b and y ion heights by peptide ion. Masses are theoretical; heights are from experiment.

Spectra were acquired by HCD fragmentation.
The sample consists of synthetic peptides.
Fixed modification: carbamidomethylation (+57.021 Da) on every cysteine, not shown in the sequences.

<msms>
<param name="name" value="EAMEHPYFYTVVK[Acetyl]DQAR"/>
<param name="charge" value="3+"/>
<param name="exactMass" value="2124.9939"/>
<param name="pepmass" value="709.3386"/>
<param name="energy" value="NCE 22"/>
<x>175.119 246.156 330.177 374.215 379.711 429.246 479.769 489.242 635.266 659.347 684.800 734.334 758.416 833.423 857.484 958.532 1005.413 1168.477 1269.525 1368.593 1467.661</x>
<abundance>120 60 140 40 420 180 60 440 330 780 120 60 1000 50 350 150 140 110 120 160 60</abundance>
<annotation>"y1" "y2" "y5^2" "y3" "y6^2" "y7^2" "y8^2" "y4" "b10^2" "y5" "b11^2" "b12^2" "y6" "y13^2" "y7" "y8" "b8" "b9" "b10" "b11" "b12"</annotation>
</msms>

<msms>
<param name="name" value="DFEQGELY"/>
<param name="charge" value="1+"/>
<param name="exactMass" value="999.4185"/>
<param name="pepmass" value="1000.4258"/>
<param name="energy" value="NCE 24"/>
<x>182.081 263.103 392.145 520.204 577.225 609.288 706.268 738.330 819.352</x>
<abundance>40 100 200 290 220 250 930 110 1000</abundance>
<annotation>"y1" "b2" "b3" "b4" "b5" "y5" "b6" "y6" "b7"</annotation>
</msms>

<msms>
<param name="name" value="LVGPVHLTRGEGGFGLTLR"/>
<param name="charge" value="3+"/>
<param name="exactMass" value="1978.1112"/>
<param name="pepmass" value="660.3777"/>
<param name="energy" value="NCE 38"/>
<x>175.119 213.160 270.181 288.203 389.251 559.356 581.820 632.344 688.886 757.415 763.446 806.950 820.468 855.476 883.987 933.521 1006.532</x>
<abundance>410 100 40 70 100 90 50 220 590 770 40 300 130 160 1000 180 120</abundance>
<annotation>"y1" "b2" "b3" "y2" "y3" "y5" "y11^2" "y12^2" "y13^2" "y14^2" "y7" "y15^2" "y8" "y16^2" "y17^2" "y18^2" "y10"</annotation>
</msms>